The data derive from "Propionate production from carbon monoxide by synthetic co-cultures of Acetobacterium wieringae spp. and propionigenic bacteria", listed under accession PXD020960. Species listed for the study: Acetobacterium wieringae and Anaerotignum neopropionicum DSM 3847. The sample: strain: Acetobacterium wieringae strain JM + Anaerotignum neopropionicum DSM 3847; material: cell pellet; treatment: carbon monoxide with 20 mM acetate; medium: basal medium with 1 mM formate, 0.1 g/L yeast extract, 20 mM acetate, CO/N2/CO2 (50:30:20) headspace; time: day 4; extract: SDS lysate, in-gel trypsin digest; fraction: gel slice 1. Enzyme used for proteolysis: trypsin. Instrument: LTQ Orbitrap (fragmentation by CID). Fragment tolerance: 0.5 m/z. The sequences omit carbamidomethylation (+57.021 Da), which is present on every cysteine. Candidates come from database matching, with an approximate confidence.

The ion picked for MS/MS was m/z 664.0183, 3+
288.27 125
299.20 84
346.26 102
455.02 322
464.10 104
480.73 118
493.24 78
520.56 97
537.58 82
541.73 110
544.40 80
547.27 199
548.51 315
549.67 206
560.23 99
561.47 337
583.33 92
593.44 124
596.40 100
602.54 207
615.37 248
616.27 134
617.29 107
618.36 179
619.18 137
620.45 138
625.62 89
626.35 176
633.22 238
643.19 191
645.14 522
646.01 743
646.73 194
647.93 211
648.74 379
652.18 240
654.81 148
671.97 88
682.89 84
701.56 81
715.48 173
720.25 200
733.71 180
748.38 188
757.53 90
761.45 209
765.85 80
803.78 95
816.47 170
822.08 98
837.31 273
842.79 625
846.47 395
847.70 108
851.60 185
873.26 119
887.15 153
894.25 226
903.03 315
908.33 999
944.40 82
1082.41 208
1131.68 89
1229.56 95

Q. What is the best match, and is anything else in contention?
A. NAIGNLVADTIM[Oxidation]LSDSAIR (prob. 0.99)

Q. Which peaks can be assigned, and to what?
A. 288.27 = y(2), 299.20 = b(3), 455.02 = y(8)^2, 541.73 = b(11)^2, 544.40 = y(5)-NH3, 561.47 = y(5) or y(10)^2, 583.33 = b(6), 615.37 = b(12)^2, 646.01 = y(12)-H2O^2, 654.81 = y(12)^2, 671.97 = b(13)^2, 715.48 = b(14)^2, 761.45 = y(7), 816.47 = b(16)^2, 842.79 = b(17)-H2O^2, 846.47 = y(16)^2, 903.03 = y(17)^2, 908.33 = y(8), 1082.41 = b(11), 1229.56 = b(12)

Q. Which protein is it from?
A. HAMP domain-containing protein (FXB42_10260, A0A5D0WK57, Acetobacterium wieringae), residues 415 to 433 (other genes whose proteins hold it: 1).